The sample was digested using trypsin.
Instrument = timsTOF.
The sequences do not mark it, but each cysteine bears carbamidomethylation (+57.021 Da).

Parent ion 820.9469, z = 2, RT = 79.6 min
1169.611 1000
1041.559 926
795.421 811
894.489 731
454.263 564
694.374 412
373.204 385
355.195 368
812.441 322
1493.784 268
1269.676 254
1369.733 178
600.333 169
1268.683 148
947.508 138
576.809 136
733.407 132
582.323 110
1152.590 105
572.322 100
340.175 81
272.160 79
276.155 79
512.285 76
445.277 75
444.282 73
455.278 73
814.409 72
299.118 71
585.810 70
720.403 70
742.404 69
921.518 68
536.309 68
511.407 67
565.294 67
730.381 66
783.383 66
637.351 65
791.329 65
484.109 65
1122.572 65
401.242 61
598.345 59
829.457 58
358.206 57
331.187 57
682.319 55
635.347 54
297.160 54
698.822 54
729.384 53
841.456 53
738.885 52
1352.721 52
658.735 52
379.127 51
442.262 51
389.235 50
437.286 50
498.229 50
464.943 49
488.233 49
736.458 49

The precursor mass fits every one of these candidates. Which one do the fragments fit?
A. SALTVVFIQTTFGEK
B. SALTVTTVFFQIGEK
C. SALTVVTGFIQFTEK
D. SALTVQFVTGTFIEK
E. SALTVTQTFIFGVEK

D, i.e. SALTVQFVTGTFIEK.

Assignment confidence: very strong, 99%
Ions assigned: 1169.611 (y10); 1041.559 (y9); 795.421 (y7); 894.489 (y8); 454.263 (b5-H2O); 694.374 (y6); 373.204 (b4); 355.195 (b4-H2O); 812.441 (prec-NH3^2); 1369.733 (y12); 600.333 (b6); 1268.683 (y11); 947.508 (b9); 733.407 (y13-NH3^2); 582.323 (b6-H2O); 1152.590 (y10-NH3); 272.160 (b3); 276.155 (y2); 512.285 (y9-H2O^2); 536.309 (y4); 730.381 (b7-NH3); 637.351 (y5); 729.384 (b7-H2O); 1352.721 (y12-NH3); 442.262 (internal-LTVQ); 389.235 (y3)